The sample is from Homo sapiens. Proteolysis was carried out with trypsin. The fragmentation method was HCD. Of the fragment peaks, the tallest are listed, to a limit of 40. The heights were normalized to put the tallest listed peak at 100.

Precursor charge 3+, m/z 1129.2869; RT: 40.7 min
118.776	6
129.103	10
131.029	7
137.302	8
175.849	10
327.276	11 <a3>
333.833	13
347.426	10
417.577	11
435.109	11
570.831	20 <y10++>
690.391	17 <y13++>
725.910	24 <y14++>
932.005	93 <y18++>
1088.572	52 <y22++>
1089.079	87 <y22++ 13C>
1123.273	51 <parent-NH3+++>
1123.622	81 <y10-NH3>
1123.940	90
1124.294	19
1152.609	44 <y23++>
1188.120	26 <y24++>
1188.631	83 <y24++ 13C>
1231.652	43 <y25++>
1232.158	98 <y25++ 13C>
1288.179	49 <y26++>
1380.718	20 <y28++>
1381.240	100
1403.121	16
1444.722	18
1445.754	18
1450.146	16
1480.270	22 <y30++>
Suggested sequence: KILAAQGQLSAQGGAQPSVEAPAAPRPTATQLTR via the M+1 peak (probable, 90%)
Calculated mass: 3383.8273 Da
Backbone bonds with an ion: 11 of 33
From protein: Mitochondrial glutamate carrier 1 (SLC25A22, Q9H936)
Protein positions: 142-175
Species: Homo sapiens
Precursor neutral mass: 3384.839 Da (M+1 peak)
Order not fixed by the main ion series: K1-A4, A5-Q6, G7-Q8, G13-Q16, P17-E20, P22-A24, P25-R34